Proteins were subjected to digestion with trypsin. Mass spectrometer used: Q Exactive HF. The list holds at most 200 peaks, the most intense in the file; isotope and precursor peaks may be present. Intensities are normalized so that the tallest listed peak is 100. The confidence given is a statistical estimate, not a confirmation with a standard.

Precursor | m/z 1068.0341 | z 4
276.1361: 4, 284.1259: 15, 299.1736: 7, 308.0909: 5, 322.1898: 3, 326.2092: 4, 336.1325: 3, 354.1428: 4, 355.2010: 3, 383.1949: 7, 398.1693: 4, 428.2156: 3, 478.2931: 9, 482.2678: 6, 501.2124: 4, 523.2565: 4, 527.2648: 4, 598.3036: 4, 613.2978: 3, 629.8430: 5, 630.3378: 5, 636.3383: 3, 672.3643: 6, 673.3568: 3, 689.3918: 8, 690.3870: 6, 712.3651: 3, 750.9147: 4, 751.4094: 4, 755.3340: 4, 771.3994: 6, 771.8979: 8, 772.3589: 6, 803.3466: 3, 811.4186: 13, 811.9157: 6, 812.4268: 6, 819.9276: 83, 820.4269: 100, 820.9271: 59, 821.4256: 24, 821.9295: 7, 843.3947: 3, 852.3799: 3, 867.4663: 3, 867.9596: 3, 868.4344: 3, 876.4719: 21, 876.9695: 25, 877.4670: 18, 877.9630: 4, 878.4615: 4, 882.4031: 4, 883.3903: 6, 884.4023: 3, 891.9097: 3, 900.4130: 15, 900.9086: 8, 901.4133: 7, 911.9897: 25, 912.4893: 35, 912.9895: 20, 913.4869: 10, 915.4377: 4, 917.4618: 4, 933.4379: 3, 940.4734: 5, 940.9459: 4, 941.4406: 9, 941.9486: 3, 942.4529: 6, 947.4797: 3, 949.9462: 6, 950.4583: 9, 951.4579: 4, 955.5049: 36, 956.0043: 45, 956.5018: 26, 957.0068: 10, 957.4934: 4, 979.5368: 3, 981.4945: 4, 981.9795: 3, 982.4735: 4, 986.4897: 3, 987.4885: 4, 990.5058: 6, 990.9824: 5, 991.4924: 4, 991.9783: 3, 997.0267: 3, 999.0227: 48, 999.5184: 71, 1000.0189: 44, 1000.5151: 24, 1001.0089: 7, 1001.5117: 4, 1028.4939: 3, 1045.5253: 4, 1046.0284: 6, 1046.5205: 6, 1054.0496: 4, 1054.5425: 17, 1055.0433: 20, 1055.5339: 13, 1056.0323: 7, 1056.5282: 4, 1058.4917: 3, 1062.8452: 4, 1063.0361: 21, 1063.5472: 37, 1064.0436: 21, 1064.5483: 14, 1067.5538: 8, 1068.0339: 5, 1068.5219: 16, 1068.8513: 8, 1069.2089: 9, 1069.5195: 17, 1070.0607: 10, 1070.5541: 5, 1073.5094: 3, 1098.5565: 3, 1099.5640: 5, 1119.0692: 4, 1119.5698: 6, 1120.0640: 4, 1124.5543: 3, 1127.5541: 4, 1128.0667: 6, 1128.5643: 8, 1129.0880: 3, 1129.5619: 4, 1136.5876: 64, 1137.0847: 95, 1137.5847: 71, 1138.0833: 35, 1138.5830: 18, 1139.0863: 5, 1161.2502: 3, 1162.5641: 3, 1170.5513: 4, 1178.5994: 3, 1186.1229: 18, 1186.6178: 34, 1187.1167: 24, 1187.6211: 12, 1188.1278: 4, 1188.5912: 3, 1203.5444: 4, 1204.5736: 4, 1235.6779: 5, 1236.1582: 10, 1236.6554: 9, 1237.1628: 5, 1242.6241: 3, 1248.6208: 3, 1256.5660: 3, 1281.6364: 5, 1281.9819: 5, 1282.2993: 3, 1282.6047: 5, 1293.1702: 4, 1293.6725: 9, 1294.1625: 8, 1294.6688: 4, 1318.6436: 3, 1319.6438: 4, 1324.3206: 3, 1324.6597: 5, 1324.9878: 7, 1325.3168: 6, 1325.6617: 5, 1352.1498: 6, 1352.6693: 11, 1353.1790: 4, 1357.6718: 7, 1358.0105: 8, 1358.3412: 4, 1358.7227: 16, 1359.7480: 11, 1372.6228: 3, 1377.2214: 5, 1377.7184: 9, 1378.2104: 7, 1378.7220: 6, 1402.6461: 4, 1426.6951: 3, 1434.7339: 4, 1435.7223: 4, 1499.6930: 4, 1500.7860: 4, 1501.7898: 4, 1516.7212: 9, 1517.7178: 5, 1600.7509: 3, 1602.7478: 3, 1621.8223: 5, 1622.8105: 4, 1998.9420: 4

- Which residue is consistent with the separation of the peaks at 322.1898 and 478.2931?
  Observed difference: 156.1033. Matching residue: arginine (R). Residue mass: 156.1011.

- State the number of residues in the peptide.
  40 residues.

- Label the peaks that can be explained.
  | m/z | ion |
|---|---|
| 322.1898 | y2 +FR |
| 478.2931 | y3 +R |
| 689.3918 | y5 +PN |
| 629.8430 | y11^2 |
| 771.3994 | y14^2 +GPE |
| 819.9276 | y15^2 +P |
| 876.4719 | y16^2 +L |
| 911.9897 | y17^2 +A |
| 955.5049 | y18^2 +S |
| 999.0227 | y19^2 +S |
| 1136.5876 | y21^2 +FQ |
| 1186.1229 | y22^2 +V |
| 1293.1702 | y24^2 +DV |
| 1377.2214 | y26^2 +PA |
| 1324.3206 | y37^3 |
| 299.1736 | b3 +AQV |
| 428.2156 | b4 +E |
| 772.3589 | b7 +TNE |
| 900.4130 | b8 +Q |
| 1058.4917 | b10 +GT |
| 1402.6461 | b13 +ESK |
| 949.9462 | b18^2 |
| 672.3643 | y5-17 |
| 986.4897 | y8-17 |
| 1099.5640 | y9-17 |
| 1621.8223 | y15-17 |
| 811.4186 | y15-17^2 |
| 867.4663 | y16-18^2 |
| 990.5058 | y19-17^2 |
| 1054.0496 | y20-18^2 |
| 1054.5425 | y20-17^2 |
| 755.3340 | b7-17 |
| 882.4031 | b8-18 |
| 883.3903 | b8-17 |
| 940.9459 | b18-18^2 |
| 941.4406 | b18-17^2 |
| 1068.0339 | prec^4 |
| 276.1361 | internal FQ |
| 284.1259 | internal PAD |
| 383.1949 | internal PADV |
| 398.1693 | internal NPAD |
| 482.2678 | internal PADVV |
| 523.2565 | internal PGPEAA |
| 771.8979 | y14^2 13C |
| 811.9157 | y15-17^2 13C |
| 820.4269 | y15^2 13C |
| 820.9271 | y15^2 13C2 |
| 821.4256 | y15^2 13C3 |
| 876.9695 | y16^2 13C |
| 877.4670 | y16^2 13C2 |
| 877.9630 | y16^2 13C3 |
| 901.4133 | b8 13C |
| 912.4893 | y17^2 13C |
| 912.9895 | y17^2 13C2 |
| 913.4869 | y17^2 13C3 |
| 941.9486 | b18-17^2 13C |
| 942.4529 | b18-17^2 13C2 |
| 956.0043 | y18^2 13C |
| 956.5018 | y18^2 13C2 |
| 957.0068 | y18^2 13C3 |
| 987.4885 | y8-17 13C |
| 999.5184 | y19^2 13C |
| 1000.0189 | y19^2 13C2 |
| 1000.5151 | y19^2 13C3 |
| 1055.0433 | y20-17^2 13C |
| 1137.0847 | y21^2 13C |
| 1137.5847 | y21^2 13C2 |
| 1138.0833 | y21^2 13C3 |
| 1186.6178 | y22^2 13C |
| 1187.1167 | y22^2 13C2 |
| 1187.6211 | y22^2 13C3 |
| 1293.6725 | y24^2 13C |
| 1324.6597 | y37^3 13C |
| 1324.9878 | y37^3 13C2 |
| 1325.3168 | y37^3 13C3 |
| 1377.7184 | y26^2 13C |
| 1378.2104 | y26^2 13C2 |
| 1378.7220 | y26^2 13C3 |

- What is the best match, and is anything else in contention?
  AQVETNEQGTESKNPADVVFQSSALPGPEAAIANEPNRFR 99%

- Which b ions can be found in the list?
  b3, b4, b7, b8, b10, b13 and b18.

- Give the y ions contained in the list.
  y2, y3, y5, y11, y14, y15, y16, y17, y18, y19, y21, y22, y24, y26 and y37.

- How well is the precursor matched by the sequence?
  The deviation from the calculated m/z of 1068.0256 is +7.9 ppm.